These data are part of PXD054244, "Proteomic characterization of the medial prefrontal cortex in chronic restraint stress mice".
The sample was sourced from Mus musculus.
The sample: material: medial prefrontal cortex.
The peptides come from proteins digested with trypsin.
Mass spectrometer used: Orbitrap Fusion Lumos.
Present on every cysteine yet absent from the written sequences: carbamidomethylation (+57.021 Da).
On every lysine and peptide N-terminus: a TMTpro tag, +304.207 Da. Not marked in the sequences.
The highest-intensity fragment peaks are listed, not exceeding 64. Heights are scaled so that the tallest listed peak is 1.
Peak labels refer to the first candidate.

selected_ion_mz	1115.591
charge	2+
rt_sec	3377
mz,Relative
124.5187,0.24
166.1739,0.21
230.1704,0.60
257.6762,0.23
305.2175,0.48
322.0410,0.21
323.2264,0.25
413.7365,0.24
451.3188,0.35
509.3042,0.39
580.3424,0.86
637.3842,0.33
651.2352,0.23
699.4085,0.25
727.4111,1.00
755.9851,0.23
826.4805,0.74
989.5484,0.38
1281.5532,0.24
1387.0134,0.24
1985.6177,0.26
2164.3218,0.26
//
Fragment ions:
451.3188: y1+ +K
637.3842: y3+ +DA
509.3042: b2+ +GF
580.3424: b3+ +A
727.4111: b4+ +F
826.4805: b5+ +V
989.5484: b6+ +Y
305.2175: tag ion
Top candidate: GFAFVYFENVDDAK
How sure: confident
PTMs: only the fixed ones; Elemental formula: C93[13C]14H154N18[15N]4O29; Calculated mass: 2229.1603 Da; Backbone bonds with an ion: 7 of 13; Taxon: Mus musculus; Measured neutral mass: 2229.167 Da; Residues the ladder does not order: G1-F2, F7-D11, D12-A13